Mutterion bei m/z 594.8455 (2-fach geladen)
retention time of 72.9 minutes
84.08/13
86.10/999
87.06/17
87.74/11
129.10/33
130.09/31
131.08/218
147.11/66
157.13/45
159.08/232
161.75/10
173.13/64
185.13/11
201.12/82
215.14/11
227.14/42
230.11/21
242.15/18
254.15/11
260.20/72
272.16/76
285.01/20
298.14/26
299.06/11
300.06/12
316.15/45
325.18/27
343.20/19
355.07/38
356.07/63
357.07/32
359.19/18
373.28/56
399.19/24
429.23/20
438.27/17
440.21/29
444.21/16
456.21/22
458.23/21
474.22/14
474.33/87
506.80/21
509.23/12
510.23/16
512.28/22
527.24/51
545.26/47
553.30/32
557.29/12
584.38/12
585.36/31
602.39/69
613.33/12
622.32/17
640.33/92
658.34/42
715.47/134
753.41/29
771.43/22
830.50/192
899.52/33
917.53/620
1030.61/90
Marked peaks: 84.08 K-NH3 immonium; 86.10 L/I immonium; 129.10 y1-H2O; 130.09 y1-NH3; 131.08 a2; 147.11 y1; 157.13 int AI-CO; 159.08 b2; 173.13 int IS-CO; 185.13 int AI; 201.12 int IS; 215.14 int TI; 230.11 int QT; 242.15 int LQ; 254.15 b3-H2O; 260.20 y2; 272.16 b3; 298.14 int ISD-H2O; 316.15 int ISD; 325.18 int LQT-H2O; 343.20 int LQT; 359.19 b4; 373.28 y3; 429.23 int ISDL; 444.21 int SDLQ; 456.21 b5-H2O; 458.23 int DLQT; 474.22 b5; 474.33 y4; 506.80 y9-H2O^2; 584.38 y5-H2O; 585.36 y5-NH3; 602.39 y5; 715.47 y6; 830.50 y7; 899.52 y8-H2O; 917.53 y8; 1030.61 y9
Assignment: SAISDLQTILK
Match confidence: near certain, 99%
PTMs: none; Molecular formula: C52H93N13O18; Theoretical neutral mass: 1187.6762 Da; Stretches of unproven order: S1-A2

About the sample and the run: Organisms in this study: Pseudomonas aeruginosa and Achromobacter xylosoxidans. Digestion enzyme: trypsin. Which instrument? Q Exactive HF.